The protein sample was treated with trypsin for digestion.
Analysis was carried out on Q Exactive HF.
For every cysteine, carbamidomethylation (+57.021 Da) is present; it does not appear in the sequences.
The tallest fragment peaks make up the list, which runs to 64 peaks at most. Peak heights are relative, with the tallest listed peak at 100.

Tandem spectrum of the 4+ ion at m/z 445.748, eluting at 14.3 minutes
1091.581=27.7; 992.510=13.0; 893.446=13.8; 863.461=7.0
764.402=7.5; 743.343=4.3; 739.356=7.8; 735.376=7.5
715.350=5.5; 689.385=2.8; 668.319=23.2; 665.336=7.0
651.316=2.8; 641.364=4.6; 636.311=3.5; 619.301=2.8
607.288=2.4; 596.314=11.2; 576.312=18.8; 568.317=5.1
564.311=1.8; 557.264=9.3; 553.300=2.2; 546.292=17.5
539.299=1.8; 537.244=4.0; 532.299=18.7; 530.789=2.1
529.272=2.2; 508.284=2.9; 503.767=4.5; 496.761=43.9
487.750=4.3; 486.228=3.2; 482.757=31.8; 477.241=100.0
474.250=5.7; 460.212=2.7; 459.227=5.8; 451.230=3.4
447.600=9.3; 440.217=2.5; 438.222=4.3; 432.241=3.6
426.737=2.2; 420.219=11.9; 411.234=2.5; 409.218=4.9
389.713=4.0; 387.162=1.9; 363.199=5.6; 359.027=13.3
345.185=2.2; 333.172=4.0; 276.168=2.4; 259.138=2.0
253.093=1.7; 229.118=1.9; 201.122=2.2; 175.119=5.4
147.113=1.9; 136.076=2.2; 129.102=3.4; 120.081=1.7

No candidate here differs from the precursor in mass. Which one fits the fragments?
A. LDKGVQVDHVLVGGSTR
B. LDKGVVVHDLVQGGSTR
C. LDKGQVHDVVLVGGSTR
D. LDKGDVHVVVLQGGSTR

The answer is LDKGQVHDVVLVGGSTR, option C. Matched b and y ions: 13 for A, 6 for B, 15 for C and 6 for D.

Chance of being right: 0.99
Peak assignments: {"y(1)": 175.119, "a(2)": 201.122, "b(2)": 229.118, "int. HD": 253.093, "y(2)-NH3": 259.138, "y(2)": 276.168, "y(3)-H2O": 345.185, "y(3)": 363.199, "b(7)++": 389.713, "y(4)": 420.219, "b(8)-H2O++": 438.222, "int. VHDV": 451.230, "y(5)-H2O": 459.227, "y(5)-NH3": 460.212, "y(5)": 477.241, "b(9)-H2O++": 487.750, "b(9)++": 496.761, "b(10)++": 546.292, "y(6)": 576.312, "b(6)": 641.364, "y(7)": 689.385, "b(8)": 893.446, "b(9)": 992.510, "b(10)": 1091.581}
Likely also present: RDPNLACVAYR (3+), giving y(3) 409.218, y(4) 508.284, b(5) 596.314, y(5) 668.319, y(6) 739.356